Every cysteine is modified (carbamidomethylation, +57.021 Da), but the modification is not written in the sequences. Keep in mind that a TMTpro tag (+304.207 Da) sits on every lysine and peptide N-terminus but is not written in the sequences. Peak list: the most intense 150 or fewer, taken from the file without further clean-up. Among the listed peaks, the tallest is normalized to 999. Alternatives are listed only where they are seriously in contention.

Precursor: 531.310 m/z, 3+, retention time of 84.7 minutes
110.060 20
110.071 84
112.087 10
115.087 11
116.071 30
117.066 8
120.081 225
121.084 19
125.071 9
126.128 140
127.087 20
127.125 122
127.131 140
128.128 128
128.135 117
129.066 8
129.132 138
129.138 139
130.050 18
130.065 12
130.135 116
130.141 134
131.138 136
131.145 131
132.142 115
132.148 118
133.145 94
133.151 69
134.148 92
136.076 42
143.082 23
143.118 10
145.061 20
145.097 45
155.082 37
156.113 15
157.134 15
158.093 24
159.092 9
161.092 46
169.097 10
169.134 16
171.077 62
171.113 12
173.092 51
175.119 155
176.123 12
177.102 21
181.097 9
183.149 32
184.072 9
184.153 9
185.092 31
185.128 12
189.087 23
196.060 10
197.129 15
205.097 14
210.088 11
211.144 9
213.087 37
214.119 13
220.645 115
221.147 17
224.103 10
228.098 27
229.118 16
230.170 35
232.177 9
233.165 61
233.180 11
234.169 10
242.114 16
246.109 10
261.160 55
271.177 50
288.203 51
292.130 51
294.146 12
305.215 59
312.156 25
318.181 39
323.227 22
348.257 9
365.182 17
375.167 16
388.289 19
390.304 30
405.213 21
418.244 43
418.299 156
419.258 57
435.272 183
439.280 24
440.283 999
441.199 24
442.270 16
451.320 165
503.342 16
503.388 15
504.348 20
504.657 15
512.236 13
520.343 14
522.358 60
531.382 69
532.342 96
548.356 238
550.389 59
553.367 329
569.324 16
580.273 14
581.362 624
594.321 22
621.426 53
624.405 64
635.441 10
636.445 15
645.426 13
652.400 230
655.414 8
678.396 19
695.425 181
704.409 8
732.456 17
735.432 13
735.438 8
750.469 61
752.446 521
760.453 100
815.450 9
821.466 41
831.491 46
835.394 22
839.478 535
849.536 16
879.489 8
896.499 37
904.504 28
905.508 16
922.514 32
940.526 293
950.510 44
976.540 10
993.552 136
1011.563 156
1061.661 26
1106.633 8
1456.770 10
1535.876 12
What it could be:
  YLATSGFLFLR: 98%
Elemental formula: C71[13C]7H119N15[15N]2O18
Monoisotopic mass: 1590.9095 Da
Explained intensity: 77%
Cleavages seen: 9 of 10
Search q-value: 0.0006
Source protein: RAS protein activator like 1 (Rasal1, D3ZHY9)
Protein's organism: Rattus norvegicus
Measured neutral mass: 1590.908 Da
Order not fixed by the main ion series: Y1-L2
Ion assignments: imm(R-NH3) (112.09); internal-SG-CO (117.07); imm(F) (120.08); imm(F) 13C (121.08); reporter ion (126.13); reporter ion (127.13); reporter ion (127.13); reporter ion (128.13); reporter ion (128.14); reporter ion (129.13); reporter ion (129.14); reporter ion (130.14); reporter ion (130.14); reporter ion (131.14); reporter ion (131.15); reporter ion (132.14); reporter ion (132.15); reporter ion (133.15); reporter ion (133.15); reporter ion (134.15); imm(Y) (136.08); internal-SG (145.06); internal-AT-CO (145.10); internal-AT-H2O (155.08); internal-LA-CO (157.13); y1-NH3 (158.09); internal-TS-CO (161.09); internal-TS-H2O (171.08); internal-AT (173.09); y1 (175.12); y1 13C (176.12); internal-GF-CO (177.10); internal-LA (185.13); internal-TS (189.09); internal-GF (205.10); internal-TSG-H2O (228.10); internal-FL-CO (233.17); internal-FL-CO 13C (234.17); internal-TSG (246.11); internal-FL (261.16); y2-NH3 (271.18); y2 (288.20); internal-SGF (292.13); intact tag (305.22); internal-GFL (318.18); internal-SGFL (405.21); y3-NH3 (418.24); y3 (435.27); a1 (440.28); y4 (548.36); a2 (553.37); b2 (581.36); a3 (624.41); b3 (652.40); y5-NH3 (678.40); y5 (695.43); b4-H2O (735.43); y6 (752.45); y7-H2O (821.47); y7 (839.48); b6-H2O (879.49); y8-H2O (922.51); y8 (940.53); y9-H2O (993.55); y9 (1011.56); y10-H2O (1106.63)

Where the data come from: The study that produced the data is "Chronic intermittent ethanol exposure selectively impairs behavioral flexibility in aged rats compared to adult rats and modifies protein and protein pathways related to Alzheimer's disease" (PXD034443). Organism: Rattus norvegicus. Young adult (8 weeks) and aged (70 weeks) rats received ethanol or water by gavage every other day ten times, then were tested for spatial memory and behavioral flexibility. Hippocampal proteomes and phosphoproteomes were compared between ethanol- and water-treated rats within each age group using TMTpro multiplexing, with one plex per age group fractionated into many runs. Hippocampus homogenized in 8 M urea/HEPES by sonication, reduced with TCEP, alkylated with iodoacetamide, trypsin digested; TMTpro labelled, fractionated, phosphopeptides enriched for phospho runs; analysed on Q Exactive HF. Recorded for this sample: material: hippocampus; time: young adult (8 weeks old at start); tmt mix: ethanol gavage and water gavage rats; fraction: 4. Proteolysis was carried out with trypsin. Measured on Q Exactive HF.